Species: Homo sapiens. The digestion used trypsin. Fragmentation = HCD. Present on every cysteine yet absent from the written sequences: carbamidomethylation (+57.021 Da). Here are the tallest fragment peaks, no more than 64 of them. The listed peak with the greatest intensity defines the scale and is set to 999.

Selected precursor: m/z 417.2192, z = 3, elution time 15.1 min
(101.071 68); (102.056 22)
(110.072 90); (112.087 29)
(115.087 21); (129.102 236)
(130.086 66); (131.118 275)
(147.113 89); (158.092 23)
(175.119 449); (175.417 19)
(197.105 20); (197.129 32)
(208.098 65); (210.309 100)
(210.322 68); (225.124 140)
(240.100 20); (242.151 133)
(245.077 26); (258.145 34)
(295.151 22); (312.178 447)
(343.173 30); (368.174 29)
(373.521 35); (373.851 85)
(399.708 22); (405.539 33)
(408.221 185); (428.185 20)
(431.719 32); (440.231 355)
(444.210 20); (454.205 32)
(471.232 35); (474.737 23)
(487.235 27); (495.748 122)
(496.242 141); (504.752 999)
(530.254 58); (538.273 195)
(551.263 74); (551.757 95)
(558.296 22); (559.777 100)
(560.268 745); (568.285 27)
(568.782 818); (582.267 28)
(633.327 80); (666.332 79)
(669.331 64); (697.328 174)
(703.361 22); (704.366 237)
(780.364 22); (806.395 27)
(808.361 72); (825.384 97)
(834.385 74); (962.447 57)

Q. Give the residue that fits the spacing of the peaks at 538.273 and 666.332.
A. gap=128.059; residue=glutamine (Q); residue mass=128.059

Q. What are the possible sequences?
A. LQEGRQPEHR
Confidence: high, 99%
Alternatives: none in contention

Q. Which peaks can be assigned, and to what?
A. 504.752 is y8 2+, 568.782 is y9 2+, 560.268 is y9-NH3 2+, 175.119 is y1, 312.178 is y2, 440.231 is y7 2+, 538.273 is y4, 496.242 is y8-NH3 2+, 225.124 is b2-NH3, 242.151 is b2, 495.748 is y8-H2O 2+, 559.777 is y9-H2O 2+, 110.072 is H immonium, 666.332 is y5, 101.071 is Q immonium, 471.232 is QEGR internal, 431.719 is y7-NH3 2+, 343.173 is EGR internal, 112.087 is R-NH3 immonium, 158.092 is y1-NH3, 295.151 is y2-NH3, 102.056 is E immonium

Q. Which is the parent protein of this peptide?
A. Periplakin (PPL, O60437), residues 59 to 68.

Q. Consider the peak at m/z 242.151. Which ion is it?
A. It is b2 at m/z 242.151: the first 2 residues (LQ), charge 1+.

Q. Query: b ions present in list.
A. b2.

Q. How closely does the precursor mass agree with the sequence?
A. Error in ppm: +2.7 (calculated m/z 417.2181).